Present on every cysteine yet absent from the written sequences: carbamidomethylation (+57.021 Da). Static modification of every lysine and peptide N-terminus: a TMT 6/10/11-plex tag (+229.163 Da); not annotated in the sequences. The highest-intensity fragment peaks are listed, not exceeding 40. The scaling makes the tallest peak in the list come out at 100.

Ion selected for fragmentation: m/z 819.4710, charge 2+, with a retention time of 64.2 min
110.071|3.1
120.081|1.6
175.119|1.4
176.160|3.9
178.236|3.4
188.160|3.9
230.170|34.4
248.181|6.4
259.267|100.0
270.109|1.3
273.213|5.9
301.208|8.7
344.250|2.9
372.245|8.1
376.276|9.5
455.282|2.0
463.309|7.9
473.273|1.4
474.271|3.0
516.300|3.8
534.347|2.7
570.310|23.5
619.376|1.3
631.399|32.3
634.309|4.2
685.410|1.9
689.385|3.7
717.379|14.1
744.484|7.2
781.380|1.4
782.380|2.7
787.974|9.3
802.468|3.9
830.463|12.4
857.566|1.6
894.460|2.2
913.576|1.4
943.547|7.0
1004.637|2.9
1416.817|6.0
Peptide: AAM[+15.9949]DFILPASK [0.99]
Mods: oxidation on M3
Formula: C69[13C]8H126N14[15N]2O20S
Theoretical neutral mass: 1636.9264 Da
Precursor neutral mass: 1636.927 Da
Order not fixed by the main ion series: M3-D4
Labelled peaks: 120.08 -> imm(F) | 230.17 -> whole tag | 273.21 -> a1 | 301.21 -> b1 | 344.25 -> a2 | 372.25 -> b2 | 376.28 -> y1 | 455.28 -> b3-CH4SO | 463.31 -> y2 | 534.35 -> y3 | 570.31 -> b4-CH4SO | 631.40 -> y4 | 634.31 -> b4 | 717.38 -> b5-CH4SO | 744.48 -> y5 | 781.38 -> b5 | 830.46 -> b6-CH4SO | 857.57 -> y6 | 894.46 -> b6 | 943.55 -> b7-CH4SO | 1004.64 -> y7

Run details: Sampled organism(s): Bacillus subtilis PY79. Sample conditions: strain: PY79; material: mature spores; extract: high pH reversed-phase peptide fraction; fraction: 5. The digesting enzyme was trypsin. MS used: Orbitrap Fusion.